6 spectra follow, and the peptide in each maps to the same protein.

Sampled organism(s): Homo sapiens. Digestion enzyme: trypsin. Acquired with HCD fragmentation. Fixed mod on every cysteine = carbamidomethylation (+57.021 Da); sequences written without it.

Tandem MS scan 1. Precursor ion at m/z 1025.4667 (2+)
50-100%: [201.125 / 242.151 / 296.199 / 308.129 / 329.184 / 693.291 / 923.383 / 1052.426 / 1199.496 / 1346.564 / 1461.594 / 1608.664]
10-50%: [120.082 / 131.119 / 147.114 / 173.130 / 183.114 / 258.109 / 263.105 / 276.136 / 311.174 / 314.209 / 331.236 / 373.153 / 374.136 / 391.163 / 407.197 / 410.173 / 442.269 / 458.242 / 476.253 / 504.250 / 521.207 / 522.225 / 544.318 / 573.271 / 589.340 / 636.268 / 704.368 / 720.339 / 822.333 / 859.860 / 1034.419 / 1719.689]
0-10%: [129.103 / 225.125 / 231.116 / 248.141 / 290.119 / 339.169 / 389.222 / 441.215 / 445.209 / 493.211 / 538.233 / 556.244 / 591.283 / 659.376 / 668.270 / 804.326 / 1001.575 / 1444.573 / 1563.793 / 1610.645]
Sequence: ISLQFDFFETEGN(+0.98)DVCK
How sure: 0.99
Not ruled out: n/a
Fragment assignments: immonium F = 120.082, y1-H2O = 129.103, y1 = 147.114, a2 = 173.130, b2-H2O = 183.114, b2 = 201.125, internal LQ = 242.151, internal QF-CO = 248.141, internal FD = 263.105, internal QF = 276.136, y2-NH3 = 290.119, b3-H2O = 296.199, internal SLQ-H2O = 311.174, b3 = 314.209, internal SLQ = 329.184, internal LQF = 389.222, internal QFD = 391.163, internal FDF = 410.173, b4 = 442.269, internal SLQF = 476.253, internal LQFD = 504.250, internal QFDF = 538.233, b5 = 589.340, y5 = 636.268, y6 = 693.291, b6 = 704.368, y7-H2O = 804.326, y7 = 822.333, y14-H2O²⁺ = 859.860, y8 = 923.383, y9-H2O = 1034.419, y9 = 1052.426, y10 = 1199.496, y11 = 1346.564, y12-NH3 = 1444.573, y12 = 1461.594, y13 = 1608.664, y14-NH3 = 1719.689

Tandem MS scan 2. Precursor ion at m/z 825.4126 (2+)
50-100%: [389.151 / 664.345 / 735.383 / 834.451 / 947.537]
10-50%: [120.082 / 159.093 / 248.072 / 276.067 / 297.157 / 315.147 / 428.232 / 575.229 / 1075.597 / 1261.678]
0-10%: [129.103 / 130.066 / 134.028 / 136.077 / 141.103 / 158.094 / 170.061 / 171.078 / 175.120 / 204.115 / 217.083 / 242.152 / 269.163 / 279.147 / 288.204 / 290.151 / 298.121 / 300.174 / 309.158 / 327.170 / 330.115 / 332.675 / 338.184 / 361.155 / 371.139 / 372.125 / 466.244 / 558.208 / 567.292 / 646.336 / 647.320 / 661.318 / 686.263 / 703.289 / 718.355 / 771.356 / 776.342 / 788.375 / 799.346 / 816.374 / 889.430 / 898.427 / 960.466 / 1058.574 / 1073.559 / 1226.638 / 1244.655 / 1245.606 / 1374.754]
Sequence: N(+0.98)CIWQLVAPTQYR
How sure: 0.99
Not ruled out: n/a
Fragment assignments: immonium Y = 136.077, y1-NH3 = 158.094, immonium W = 159.093, y1 = 175.120, internal QL = 242.152, a2 = 248.072, b2 = 276.067, internal IW = 300.174, internal PTQ-H2O = 309.158, internal WQ = 315.147, internal PTQ = 327.170, y2 = 338.184, a3 = 361.155, b3-H2O = 371.139, b3-NH3 = 372.125, b3 = 389.151, internal IWQ = 428.232, y3 = 466.244, b4-NH3 = 558.208, y4 = 567.292, b4 = 575.229, y5-H2O = 646.336, y5-NH3 = 647.320, y5 = 664.345, b5-NH3 = 686.263, b5 = 703.289, y6-NH3 = 718.355, y6 = 735.383, a6 = 788.375, b6-NH3 = 799.346, b6 = 816.374, y7 = 834.451, y8 = 947.537, y9-NH3 = 1058.574, y9 = 1075.597, y10-NH3 = 1244.655, y10 = 1261.678, y11 = 1374.754

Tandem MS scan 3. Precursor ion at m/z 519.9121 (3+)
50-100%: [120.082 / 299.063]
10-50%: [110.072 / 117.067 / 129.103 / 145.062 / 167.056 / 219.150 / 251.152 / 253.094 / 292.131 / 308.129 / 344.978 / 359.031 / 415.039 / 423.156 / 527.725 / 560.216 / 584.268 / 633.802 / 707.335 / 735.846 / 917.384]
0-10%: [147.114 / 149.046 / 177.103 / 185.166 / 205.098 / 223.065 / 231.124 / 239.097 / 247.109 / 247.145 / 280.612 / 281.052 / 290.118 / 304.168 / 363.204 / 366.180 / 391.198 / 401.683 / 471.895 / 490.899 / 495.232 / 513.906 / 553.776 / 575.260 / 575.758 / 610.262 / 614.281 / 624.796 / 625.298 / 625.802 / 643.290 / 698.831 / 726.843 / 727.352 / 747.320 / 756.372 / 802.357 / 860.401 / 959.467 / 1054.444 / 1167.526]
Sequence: SGFVLHDN(+0.98)KHDCK
How sure: 0.99
Not ruled out: n/a
Fragment assignments: immonium H = 110.072, a2 = 117.067, immonium F = 120.082, y1-H2O = 129.103, b2 = 145.062, y1 = 147.114, internal GF-CO = 177.103, internal GF = 205.098, internal FV-CO = 219.150, internal FV = 247.145, internal LH = 251.152, internal HD = 253.094, y2-NH3 = 290.118, b3 = 292.131, internal GFV = 304.168, a4 = 363.204, internal LHD = 366.180, b4 = 391.198, y6²⁺ = 401.683, y11³⁺ = 471.895, y12³⁺ = 490.899, parent-H2O³⁺ = 513.906, y8²⁺ = 527.725, y9-H2O²⁺ = 575.260, y9-NH3²⁺ = 575.758, y9²⁺ = 584.268, y10-H2O²⁺ = 624.796, y10-H2O²⁺ isotope = 625.298, y10-H2O²⁺ 2nd isotope = 625.802, y10²⁺ = 633.802, y11²⁺ = 707.335, y12-H2O²⁺ = 726.843, y12²⁺ = 735.846, b7 = 756.372, y6 = 802.357, y7 = 917.384, y8 = 1054.444, y9 = 1167.526

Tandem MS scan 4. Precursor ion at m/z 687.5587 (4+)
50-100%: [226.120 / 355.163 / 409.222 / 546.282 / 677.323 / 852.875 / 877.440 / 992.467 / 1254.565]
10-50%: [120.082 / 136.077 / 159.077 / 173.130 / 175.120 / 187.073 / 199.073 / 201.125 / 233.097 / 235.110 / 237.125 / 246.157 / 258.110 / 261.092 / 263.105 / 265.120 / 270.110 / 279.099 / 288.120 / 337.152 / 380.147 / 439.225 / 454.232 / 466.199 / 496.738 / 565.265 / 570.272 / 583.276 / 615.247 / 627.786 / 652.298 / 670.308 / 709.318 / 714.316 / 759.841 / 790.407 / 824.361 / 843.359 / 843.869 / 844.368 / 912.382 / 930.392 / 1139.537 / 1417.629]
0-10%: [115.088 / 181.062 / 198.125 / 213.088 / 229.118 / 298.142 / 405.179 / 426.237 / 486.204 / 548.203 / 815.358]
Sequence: MEPQEVESLGETYDFDSIMHYAR
How sure: 0.99
Not ruled out: n/a
Fragment assignments: immonium F = 120.082, immonium Y = 136.077, internal GE-CO = 159.077, internal SL-CO = 173.130, y1 = 175.120, internal GE = 187.073, internal PQ-CO = 198.125, internal SL = 201.125, internal PQ = 226.120, internal EV = 229.118, a2 = 233.097, internal YA = 235.110, internal TY-CO = 237.125, y2 = 246.157, internal QE = 258.110, b2 = 261.092, internal DF = 263.105, internal TY = 265.120, internal GET-H2O = 270.110, internal YD = 279.099, internal GET = 288.120, internal EPQ-H2O = 337.152, internal EPQ = 355.163, internal TYD = 380.147, y3 = 409.222, y7²⁺ = 439.225, internal PQEV = 454.232, b4 = 486.204, y8²⁺ = 496.738, y4 = 546.282, y9²⁺ = 570.272, internal PQEVE = 583.276, b5 = 615.247, y10²⁺ = 627.786, internal PQEVES = 670.308, y5 = 677.323, y11²⁺ = 709.318, b6 = 714.316, y12²⁺ = 759.841, y6 = 790.407, y13-H2O²⁺ = 815.358, y13²⁺ = 824.361, b7 = 843.359, y14-H2O²⁺ = 843.869, y14-NH3²⁺ = 844.368, y14²⁺ = 852.875, y7 = 877.440, b8-H2O = 912.382, b8 = 930.392, y8 = 992.467, y9 = 1139.537, y10 = 1254.565, y11 = 1417.629

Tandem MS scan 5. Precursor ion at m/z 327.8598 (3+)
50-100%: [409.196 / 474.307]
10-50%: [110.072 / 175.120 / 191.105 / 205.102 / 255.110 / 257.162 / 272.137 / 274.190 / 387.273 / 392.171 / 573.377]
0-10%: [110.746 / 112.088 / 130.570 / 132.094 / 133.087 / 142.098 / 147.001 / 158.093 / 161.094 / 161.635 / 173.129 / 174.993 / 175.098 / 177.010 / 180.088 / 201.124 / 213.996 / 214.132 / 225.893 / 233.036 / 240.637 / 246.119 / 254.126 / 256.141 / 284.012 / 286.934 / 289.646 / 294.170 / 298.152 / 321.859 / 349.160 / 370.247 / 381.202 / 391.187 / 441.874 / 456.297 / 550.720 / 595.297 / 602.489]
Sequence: DRHVSIVR
How sure: 0.99
Not ruled out: n/a
Fragment assignments: immonium H = 110.072, immonium R-NH3 = 112.088, y1-NH3 = 158.093, internal SI-CO = 173.129, y1 = 175.120, internal SI = 201.124, b3²⁺ = 205.102, b2-H2O = 254.126, b2-NH3 = 255.110, y2-NH3 = 257.162, b2 = 272.137, y2 = 274.190, internal RH = 294.170, b5²⁺ = 298.152, parent-H2O³⁺ = 321.859, y3-NH3 = 370.247, a3 = 381.202, y3 = 387.273, b3-H2O = 391.187, b3-NH3 = 392.171, b3 = 409.196, y4-H2O = 456.297, y4 = 474.307, y5 = 573.377, b5 = 595.297

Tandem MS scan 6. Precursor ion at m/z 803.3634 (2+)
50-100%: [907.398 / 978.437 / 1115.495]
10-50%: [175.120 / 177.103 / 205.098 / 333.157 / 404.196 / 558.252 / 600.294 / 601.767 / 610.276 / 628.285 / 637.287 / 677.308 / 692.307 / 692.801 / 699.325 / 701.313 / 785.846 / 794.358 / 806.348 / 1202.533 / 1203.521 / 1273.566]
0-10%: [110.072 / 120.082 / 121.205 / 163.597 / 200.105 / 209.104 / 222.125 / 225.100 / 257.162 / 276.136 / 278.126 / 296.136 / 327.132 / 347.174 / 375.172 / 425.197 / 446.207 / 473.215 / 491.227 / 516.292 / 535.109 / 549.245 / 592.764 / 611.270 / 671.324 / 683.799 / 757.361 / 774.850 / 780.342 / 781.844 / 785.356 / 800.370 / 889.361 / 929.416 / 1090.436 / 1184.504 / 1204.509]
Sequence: GFQASHATECGGQ(+0.98)VR
How sure: 0.99
Not ruled out: n/a
Fragment assignments: immonium H = 110.072, immonium F = 120.082, y1 = 175.120, a2 = 177.103, internal QA = 200.105, b2 = 205.098, internal HA = 209.104, internal SH = 225.100, y2-NH3 = 257.162, internal FQ = 276.136, internal ASH-H2O = 278.126, internal ASH = 296.136, b3 = 333.157, internal FQA = 347.174, b4 = 404.196, b5-H2O = 473.215, b5 = 491.227, y10-H2O²⁺ = 549.245, y10²⁺ = 558.252, y11-H2O²⁺ = 592.764, a6 = 600.294, y11²⁺ = 601.767, b6-H2O = 610.276, b6 = 628.285, y12²⁺ = 637.287, y6 = 677.308, y13-H2O²⁺ = 692.307, y13-NH3²⁺ = 692.801, b7 = 699.325, y13²⁺ = 701.313, y14²⁺ = 774.850, parent-H2O²⁺ = 794.358, b8 = 800.370, y7 = 806.348, y8 = 907.398, b9 = 929.416, y9 = 978.437, y10 = 1115.495, y11 = 1202.533, y12 = 1273.566

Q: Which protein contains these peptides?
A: Bone morphogenetic protein 1 (BMP1, P13497).

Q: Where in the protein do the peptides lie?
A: DRHVSIVR (231-238), MEPQEVESLGETYDFDSIMHYAR (252-274), NCIWQLVAPTQYR (616-628), ISLQFDFFETEGNDVCK (629-645), SGFVLHDNKHDCK (731-743), GFQASHATECGGQVR (851-865).

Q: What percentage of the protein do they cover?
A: 89 of 986 residues (9%).